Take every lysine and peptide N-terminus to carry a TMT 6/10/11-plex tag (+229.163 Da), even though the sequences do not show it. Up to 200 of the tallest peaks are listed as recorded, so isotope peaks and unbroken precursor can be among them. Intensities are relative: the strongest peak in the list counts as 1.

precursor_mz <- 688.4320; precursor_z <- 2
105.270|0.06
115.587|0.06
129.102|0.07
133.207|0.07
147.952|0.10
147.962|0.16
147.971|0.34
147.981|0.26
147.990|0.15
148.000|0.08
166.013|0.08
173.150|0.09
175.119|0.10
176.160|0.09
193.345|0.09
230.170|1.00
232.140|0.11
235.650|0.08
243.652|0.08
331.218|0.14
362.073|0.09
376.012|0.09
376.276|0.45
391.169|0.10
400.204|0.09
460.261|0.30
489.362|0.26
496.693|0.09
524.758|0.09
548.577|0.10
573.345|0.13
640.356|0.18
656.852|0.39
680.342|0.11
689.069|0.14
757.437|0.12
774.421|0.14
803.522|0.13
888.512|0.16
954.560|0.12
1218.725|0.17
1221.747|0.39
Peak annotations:
y(1) +K: 376.276
y(2) +L: 489.362
y(6): 803.522
b(1) +T: 331.218
b(2) +E: 460.261
b(3) +I: 573.345
b(6) +GSG: 774.421
cleaved tag: 230.170
Peptide call: TEIGSGILK, probability 99%
Modified residues: only the fixed ones | Monoisotopic mass: 1374.8488 Da | Error: +0.5 ppm | Share of listed intensity explained: 36% | Backbone bonds with an ion: 6 of 8 | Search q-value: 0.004 | Protein: Transmembrane protein 51 (TMEM51, A0A8C0RKB4) | Position in protein: 50-58 | Neutral mass: 1374.849 Da

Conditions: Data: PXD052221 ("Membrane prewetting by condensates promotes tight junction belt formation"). The biological source of the sample is Canis lupus familiaris. The sample: strain: MDCK-II. Digest: trypsin. The mass spectrometer was Orbitrap Fusion Lumos.